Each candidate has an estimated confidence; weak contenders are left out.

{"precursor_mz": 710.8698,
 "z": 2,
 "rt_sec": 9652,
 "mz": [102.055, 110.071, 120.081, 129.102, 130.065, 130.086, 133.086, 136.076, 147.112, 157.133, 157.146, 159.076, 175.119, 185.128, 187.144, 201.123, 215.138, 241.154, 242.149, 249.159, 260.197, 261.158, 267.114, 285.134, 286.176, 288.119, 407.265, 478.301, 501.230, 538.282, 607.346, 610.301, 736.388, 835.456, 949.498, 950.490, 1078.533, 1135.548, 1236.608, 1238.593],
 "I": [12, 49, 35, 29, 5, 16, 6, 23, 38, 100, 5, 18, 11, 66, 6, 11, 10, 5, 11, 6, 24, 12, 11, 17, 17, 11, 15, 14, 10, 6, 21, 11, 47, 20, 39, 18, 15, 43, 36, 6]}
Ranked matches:
#1 ALTGENVEEAFLK (almost certain)
PTMs: none
Molecular formula: C63H101N15O22
Precursor error: +0.3 ppm
Explained intensity: 71%
Bond coverage: 11 of 12
Protein: Ras-related protein Rab-4B (RAB4B, P61018)
Protein's organism: Homo sapiens
Order not fixed by the main ion series: A1-L2
Fragment matches: 157.13 is a(2), 185.13 is b(2), 736.39 is y(6), 949.50 is y(8), 147.11 is y(1), 1236.61 is y(11), 120.08 is Imm-F, 129.10 is y(1)-18, 260.20 is y(2), 607.35 is y(5), 835.46 is y(7), 159.08 is int TG, 286.18 is b(3), 130.09 is y(1)-17, 1078.53 is y(9), 407.27 is y(3), 478.30 is y(4), 261.16 is int FL, 102.06 is Imm-E, 610.30 is y(11)-17^2, 288.12 is int TGE, 215.14 is int LT, 187.14 is int LT-28

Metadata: The sample is from Homo sapiens. Sample conditions: material: peripheral blood mononuclear cell nuclear extract; treatment: none (nuclear proteome); extract: nuclear extract, FASP digest; method: label-free, SAX fractionation; fraction: SAX pH 6. For these spectra the fragmentation method was HCD.